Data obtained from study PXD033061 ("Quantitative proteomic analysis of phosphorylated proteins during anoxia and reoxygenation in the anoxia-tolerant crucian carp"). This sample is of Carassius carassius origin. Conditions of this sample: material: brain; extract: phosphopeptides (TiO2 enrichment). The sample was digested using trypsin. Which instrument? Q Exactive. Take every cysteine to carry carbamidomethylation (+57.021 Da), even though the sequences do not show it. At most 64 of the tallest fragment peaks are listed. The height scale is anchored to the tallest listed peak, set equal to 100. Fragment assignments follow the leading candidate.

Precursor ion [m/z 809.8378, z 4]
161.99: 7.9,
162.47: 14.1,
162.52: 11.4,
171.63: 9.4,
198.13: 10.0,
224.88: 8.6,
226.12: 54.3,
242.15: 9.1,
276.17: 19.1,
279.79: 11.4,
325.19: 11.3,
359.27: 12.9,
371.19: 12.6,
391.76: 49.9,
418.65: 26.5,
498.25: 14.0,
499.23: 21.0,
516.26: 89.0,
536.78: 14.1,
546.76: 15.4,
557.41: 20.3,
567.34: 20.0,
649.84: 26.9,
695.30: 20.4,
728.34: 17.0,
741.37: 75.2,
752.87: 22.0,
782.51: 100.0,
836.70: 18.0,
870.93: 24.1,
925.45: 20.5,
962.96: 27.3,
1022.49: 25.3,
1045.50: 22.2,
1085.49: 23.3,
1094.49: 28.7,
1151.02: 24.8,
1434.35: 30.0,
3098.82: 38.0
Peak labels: 359.27 -> y3 | 782.51 -> y7 | 391.76 -> y7^2 | 516.26 -> b4 | 741.37 -> b6 | 371.19 -> b6^2 | 870.93 -> y16-H3PO4^2 | 498.25 -> b4-H2O | 499.23 -> b4-NH3 | 198.13 -> internal-PQ-CO | 226.12 -> internal-PQ | 325.19 -> internal-PQV
Best match: KQQMPQMDEDS(+79.97)GGS(+79.97)DREDEMPQVVVLK (prob. 60%)